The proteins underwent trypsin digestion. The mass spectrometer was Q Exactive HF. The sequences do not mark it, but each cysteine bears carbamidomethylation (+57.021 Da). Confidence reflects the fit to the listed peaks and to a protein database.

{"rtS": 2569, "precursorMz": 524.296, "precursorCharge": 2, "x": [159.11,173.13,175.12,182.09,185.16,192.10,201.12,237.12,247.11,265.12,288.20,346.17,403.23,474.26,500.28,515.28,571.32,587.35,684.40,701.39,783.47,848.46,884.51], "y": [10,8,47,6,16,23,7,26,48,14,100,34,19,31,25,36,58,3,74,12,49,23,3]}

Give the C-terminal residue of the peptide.
Arginine, written R.

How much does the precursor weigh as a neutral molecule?
1046.577 Da, found by subtracting 1.00728 from the m/z and multiplying the difference by 2.

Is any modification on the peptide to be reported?
No reportable modification.

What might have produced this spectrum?
YTVIAPDLR (0.99)

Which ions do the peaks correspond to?
ion	m/z
y1	175.12
y2	288.20
y3	403.23
y4	500.28
y5	571.32
y6	684.40
y7	783.47
y8	884.51
b2	265.12
b2-H2O	247.11
b3-H2O	346.17
a2	237.12
internal TV-CO	173.13
internal TV	201.12

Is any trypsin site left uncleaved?
Missed sites: 0.

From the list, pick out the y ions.
y1, y2, y3, y4, y5, y6, y7 and y8.

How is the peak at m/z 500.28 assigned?
Ion: y4. m/z: 500.28. Corresponds to the last 4 residues (PDLR), charge 1+.

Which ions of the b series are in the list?
b2.